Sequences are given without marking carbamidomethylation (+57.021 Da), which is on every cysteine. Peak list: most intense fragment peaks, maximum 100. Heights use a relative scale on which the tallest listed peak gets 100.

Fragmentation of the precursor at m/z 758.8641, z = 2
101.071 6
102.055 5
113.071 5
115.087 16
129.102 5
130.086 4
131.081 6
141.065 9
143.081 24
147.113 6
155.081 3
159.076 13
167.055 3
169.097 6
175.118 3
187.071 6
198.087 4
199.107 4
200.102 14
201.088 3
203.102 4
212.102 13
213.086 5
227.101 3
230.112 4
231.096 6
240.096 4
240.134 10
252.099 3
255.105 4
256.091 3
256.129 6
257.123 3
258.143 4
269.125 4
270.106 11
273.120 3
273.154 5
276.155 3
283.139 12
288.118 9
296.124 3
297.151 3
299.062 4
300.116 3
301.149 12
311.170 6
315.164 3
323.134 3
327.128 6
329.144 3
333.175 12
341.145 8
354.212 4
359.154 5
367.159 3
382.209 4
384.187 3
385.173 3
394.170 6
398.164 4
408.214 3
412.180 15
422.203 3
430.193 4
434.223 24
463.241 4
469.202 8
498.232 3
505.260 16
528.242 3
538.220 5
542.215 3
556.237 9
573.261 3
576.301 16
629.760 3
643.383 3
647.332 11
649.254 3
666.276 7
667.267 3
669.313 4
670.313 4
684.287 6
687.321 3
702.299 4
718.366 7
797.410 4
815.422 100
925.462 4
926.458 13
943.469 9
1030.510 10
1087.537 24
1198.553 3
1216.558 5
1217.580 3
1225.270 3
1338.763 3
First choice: AAGTEGSQPAAAATGEK (0.99)
Chemical formula: C61H101N19O26; Calculated mass: 1515.7165 Da; Cleavages seen: 15 of 16; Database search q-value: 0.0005; Order taken from the database: none
What each peak is:
imm. Q	101.071
imm. E	102.055
a2	115.087
y1-H2O	129.102
y1-NH3	130.086
internal GT-CO	131.081
internal GT-H2O	141.065
b2	143.081
y1	147.113
internal GT	159.076
internal PA	169.097
internal EG	187.071
b3	200.102
internal TE-CO	203.102
internal AGT-H2O	212.102
internal TE-H2O	213.086
internal AGT	230.112
internal TE	231.096
internal PAA	240.134
internal GSQ-H2O	255.105
y2-H2O	258.143
internal GTE-H2O	270.106
internal GSQ	273.120
a4	273.154
y2	276.155
b4-H2O	283.139
internal GTE	288.118
b4	301.149
internal PAAA	311.170
y3-H2O	315.164
y3	333.175
internal AGTE	359.154
internal PAAAA	382.209
internal SQPA	384.187
y9++	408.214
b5-H2O	412.180
b5	430.193
y4	434.223
y10-H2O++	463.241
b6-H2O	469.202
y5	505.260
b7-H2O	556.237
y6	576.301
y7	647.332
b8-H2O	684.287
b8	702.299
y8	718.366
y9-H2O	797.410
y9	815.422
y10-H2O	925.462
y10-NH3	926.458
y10	943.469
y11	1030.510
y12	1087.537
y13-H2O	1198.553

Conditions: Digestion: trypsin. Recorded with HCD fragmentation (instrument: Q Exactive).